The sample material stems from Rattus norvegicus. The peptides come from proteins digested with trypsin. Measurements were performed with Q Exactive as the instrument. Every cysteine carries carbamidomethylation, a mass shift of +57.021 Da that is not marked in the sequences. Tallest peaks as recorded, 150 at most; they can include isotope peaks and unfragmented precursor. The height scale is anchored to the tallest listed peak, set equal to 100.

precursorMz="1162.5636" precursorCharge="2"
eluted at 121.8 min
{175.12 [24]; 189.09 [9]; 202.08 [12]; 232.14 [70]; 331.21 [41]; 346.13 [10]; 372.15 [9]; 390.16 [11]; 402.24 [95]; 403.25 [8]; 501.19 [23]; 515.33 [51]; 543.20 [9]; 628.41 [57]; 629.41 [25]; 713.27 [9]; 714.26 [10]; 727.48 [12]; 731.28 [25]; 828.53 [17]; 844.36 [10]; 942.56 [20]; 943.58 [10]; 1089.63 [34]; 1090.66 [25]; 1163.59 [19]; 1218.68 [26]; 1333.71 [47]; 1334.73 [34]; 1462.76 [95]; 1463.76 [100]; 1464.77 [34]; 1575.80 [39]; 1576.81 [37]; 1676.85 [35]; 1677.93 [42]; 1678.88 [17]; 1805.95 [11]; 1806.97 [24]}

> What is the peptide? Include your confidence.
STNSEETIEDEFNTVLLAVGR, confident

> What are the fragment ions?
175.12: y1+, 189.09: b2+, 202.08: internal NS, 232.14: y2+, 331.21: y3+, 372.15: b4-H2O+, 390.16: b4+, 402.24: y4+, 403.25: y4+ isotope, 501.19: b5-H2O+, 515.33: y5+, 628.41: y6+, 629.41: y6+ isotope, 727.48: y7+, 731.28: b7-H2O+, 828.53: y8+, 844.36: b8-H2O+, 942.56: y9+, 1089.63: y10+, 1218.68: y11+, 1333.71: y12+, 1462.76: y13+, 1463.76: y13+ isotope, 1464.77: y13+ 2nd isotope, 1575.80: y14+, 1576.81: y14+ isotope, 1676.85: y15+, 1805.95: y16+

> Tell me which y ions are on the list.
y1, y2, y3, y4, y5, y6, y7, y8, y9, y10, y11, y12, y13, y14, y15 and y16.

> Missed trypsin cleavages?
No missed sites.

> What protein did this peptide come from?
Thioredoxin reductase 1, cytoplasmic (Txnrd1, O89049), residues 273 to 293.